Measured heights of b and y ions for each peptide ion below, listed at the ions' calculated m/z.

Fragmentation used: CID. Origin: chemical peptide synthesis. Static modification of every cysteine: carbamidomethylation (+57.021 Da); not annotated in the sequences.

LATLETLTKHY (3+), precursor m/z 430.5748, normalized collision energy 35
182.081=2 y1
185.128=11 b2
381.711=11 y6²⁺
446.232=5 y7²⁺
502.774=9 y8²⁺
548.283=2 y4
553.298=100 y9²⁺
588.817=21 y10²⁺

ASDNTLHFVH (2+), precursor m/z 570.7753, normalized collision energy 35
255.145=9 y2
326.682=1 y5²⁺
370.172=2 b7²⁺
377.206=2 y6²⁺
388.146=6 b4
402.214=41 y3
434.227=40 y7²⁺
443.706=4 b8²⁺
489.194=14 b5
491.741=49 y8²⁺
493.241=30 b9²⁺
535.257=34 y9²⁺
539.273=88 y4
602.278=6 b6
652.357=30 y5
739.337=29 b7
753.404=20 y6
867.447=9 y7
886.405=10 b8
982.474=9 y8
985.474=100 b9

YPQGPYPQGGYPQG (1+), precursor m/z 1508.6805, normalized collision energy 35
543.256=2 b5
706.315=6 y7
803.368=42 y8
931.431=20 b8
966.432=3 y9
988.452=5 b9
1045.474=15 b10
1063.484=10 y10
1120.506=35 y11
1208.537=100 b11
1248.564=11 y12
1305.590=3 b12
1345.617=12 y13
1433.648=19 b13

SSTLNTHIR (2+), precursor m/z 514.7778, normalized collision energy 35
175.071=16 b2
276.119=9 b3
288.203=23 y2
320.680=4 y5²⁺
371.180=17 b7²⁺
377.222=19 y6²⁺
389.203=5 b4
425.262=26 y3
427.746=72 y7²⁺
471.262=21 y8²⁺
503.246=5 b5
526.310=38 y4
604.294=3 b6
640.353=100 y5
741.353=16 b7
753.437=43 y6
854.484=36 y7

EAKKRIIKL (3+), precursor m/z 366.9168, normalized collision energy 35
385.784=17 y6²⁺
484.324=100 b8²⁺
485.350=42 y8²⁺

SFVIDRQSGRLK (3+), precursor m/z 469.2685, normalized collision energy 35
235.108=11 b2
334.176=4 b3
422.759=6 y7²⁺
473.319=1 y4
480.273=5 y8²⁺
536.815=30 y9²⁺
586.349=100 y10²⁺
659.883=1 y11²⁺

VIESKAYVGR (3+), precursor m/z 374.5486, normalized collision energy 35
175.119=13 y1
213.160=19 b2
232.140=1 y2
314.687=2 b6²⁺
331.209=5 y3
342.202=3 b3
347.206=3 y6²⁺
390.722=10 y7²⁺
396.219=2 b7²⁺
445.753=1 b8²⁺
455.243=100 y8²⁺
494.272=2 y4
511.785=17 y9²⁺

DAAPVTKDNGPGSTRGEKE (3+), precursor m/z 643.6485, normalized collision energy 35
187.071=2 b2
258.108=3 b3
480.741=4 y9²⁺
509.252=6 y10²⁺
566.273=12 y11²⁺
605.789=9 b13²⁺
623.787=2 y12²⁺
687.834=3 y13²⁺
734.363=1 b15²⁺
738.358=8 y14²⁺
762.874=10 b16²⁺
787.892=7 y15²⁺
798.399=6 b8
827.395=13 b17²⁺
836.418=100 y16²⁺
863.422=2 y8
871.937=6 y17²⁺
891.442=8 b18²⁺
912.442=1 b9
1131.539=2 y11

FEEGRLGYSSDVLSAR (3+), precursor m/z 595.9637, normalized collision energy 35
246.156=1 y2
277.118=12 b2
333.188=11 y3
395.198=1 b7²⁺
406.161=3 b3
417.719=1 y8²⁺
446.272=30 y4
463.182=5 b4
476.730=4 b8²⁺
520.246=8 b9²⁺
545.341=14 y5
563.762=5 b10²⁺
584.304=25 y11²⁺
619.283=2 b5
621.275=18 b11²⁺
660.367=10 y6
662.354=4 y12²⁺
670.810=20 b12²⁺
690.865=16 y13²⁺
727.352=10 b13²⁺
732.367=1 b6
747.400=12 y7
755.386=100 y14²⁺
770.868=3 b14²⁺
789.389=2 b7
819.908=12 y15²⁺
834.432=8 y8
952.452=4 b8
1039.484=1 b9

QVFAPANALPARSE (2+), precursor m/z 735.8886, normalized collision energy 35
228.134=3 b2
235.092=1 y2
375.203=10 b3
391.194=3 y3
429.227=9 y8²⁺
446.240=12 b4
462.231=3 y4
464.746=1 y9²⁺
513.272=27 y10²⁺
543.293=4 b5
548.791=9 y11²⁺
559.283=100 y5
614.330=5 b6
618.846=17 b12²⁺
622.325=10 y12²⁺
662.362=85 b13²⁺
671.859=10 y13²⁺
672.367=28 y6
728.373=44 b7
743.405=8 y7
799.410=4 b8
857.448=7 y8
912.494=24 b9
928.485=2 y9
1009.547=3 b10
1025.537=65 y10
1080.584=3 b11
1096.575=12 y11
1236.685=3 b12
1243.643=16 y12
1323.717=2 b13

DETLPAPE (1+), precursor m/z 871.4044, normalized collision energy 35
245.077=7 b2
346.124=3 b3
413.203=100 y4
459.209=12 b4
526.287=6 y5
556.261=5 b5
627.298=49 b6
724.351=8 b7
756.377=4 y7

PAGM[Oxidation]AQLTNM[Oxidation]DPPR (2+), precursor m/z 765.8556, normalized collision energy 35
272.172=1 y2
369.224=83 y3
373.154=2 b4
444.191=3 b5
484.251=3 y4
572.250=4 b6
631.287=2 y5
681.811=5 y12²⁺
685.334=8 b7
717.329=2 y13²⁺
745.330=8 y6
786.381=2 b8
846.377=16 y7
900.424=2 b9
959.461=12 y8
1047.460=1 b10
1087.520=6 y9
1158.557=6 y10
1162.487=100 b11
1362.614=1 y12

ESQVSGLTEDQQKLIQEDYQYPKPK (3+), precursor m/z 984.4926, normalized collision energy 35
345.140=3 b3
444.209=3 b4
462.253=2 y7²⁺
469.313=7 y4
531.241=2 b5
584.288=1 y9²⁺
632.377=7 y5
648.317=4 y10²⁺
701.346=3 b7
704.859=5 y11²⁺
760.435=4 y6
761.401=5 y12²⁺
772.384=2 b14²⁺
802.394=2 b8
825.448=6 y13²⁺
828.926=2 b15²⁺
889.478=3 y14²⁺
892.955=2 b16²⁺
923.499=11 y7
931.437=2 b9
953.507=6 y15²⁺
957.476=3 b17²⁺
1011.021=11 y16²⁺
1014.990=2 b18²⁺
1038.526=6 y8
1046.464=1 b10
1075.542=17 y17²⁺
1126.066=56 y18²⁺
1167.568=9 y9
1174.522=2 b11
1182.608=11 y19²⁺
1211.118=55 y20²⁺
1242.082=5 b21²⁺
1254.635=100 y21²⁺
1295.627=20 y10
1304.169=24 y22²⁺
1354.656=2 b23²⁺
1408.711=4 y11
1521.795=1 y12
1656.844=2 b15

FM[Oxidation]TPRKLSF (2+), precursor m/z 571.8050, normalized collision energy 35
253.118=17 y2
295.111=28 b2
396.159=17 b3
424.753=22 y7²⁺
445.749=44 b7²⁺
489.266=72 b8²⁺
494.297=11 y4
498.271=100 y8²⁺
747.451=67 y6
777.408=17 b6
848.499=72 y7
890.492=17 b7
977.524=6 b8